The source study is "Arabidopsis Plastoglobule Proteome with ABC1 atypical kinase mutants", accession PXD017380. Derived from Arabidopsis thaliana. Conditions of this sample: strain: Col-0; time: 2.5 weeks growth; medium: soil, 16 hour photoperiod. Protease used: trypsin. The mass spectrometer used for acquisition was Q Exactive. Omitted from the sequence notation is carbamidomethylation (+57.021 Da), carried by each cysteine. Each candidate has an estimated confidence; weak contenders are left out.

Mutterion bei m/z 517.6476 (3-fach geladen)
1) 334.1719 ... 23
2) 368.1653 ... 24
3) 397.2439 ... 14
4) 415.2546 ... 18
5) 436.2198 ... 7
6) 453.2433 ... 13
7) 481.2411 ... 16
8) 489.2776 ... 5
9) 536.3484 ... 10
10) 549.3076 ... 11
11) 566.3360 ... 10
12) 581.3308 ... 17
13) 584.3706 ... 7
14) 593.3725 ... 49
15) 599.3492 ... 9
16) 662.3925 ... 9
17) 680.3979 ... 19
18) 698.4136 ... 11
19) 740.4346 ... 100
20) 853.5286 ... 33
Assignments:
ion	m/z
y6	740.4346
y5	593.3725
y7	853.5286
int. FGY	368.1653
b7-H2O	680.3979
b4	415.2546
b6-H2O	581.3308
b4-H2O	397.2439
b7	698.4136
y4	536.3484
b6	599.3492
Matches:
1) LTLSPSVIFGYLLK (very likely, 90%)
PTMs: none | Chemical formula: C76H123N15O19 | Theoretical neutral mass: 1549.9120 Da | Precursor error: +5.8 ppm | Cleavages seen: 6 of 13 | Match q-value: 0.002 | Source protein: Photosystem II CP43 reaction center protein (psbC, P56778) | Protein positions: 202-215 | Taxon: Arabidopsis thaliana | Measured neutral mass: 1549.921 Da | Specificity: one end was not made by the enzyme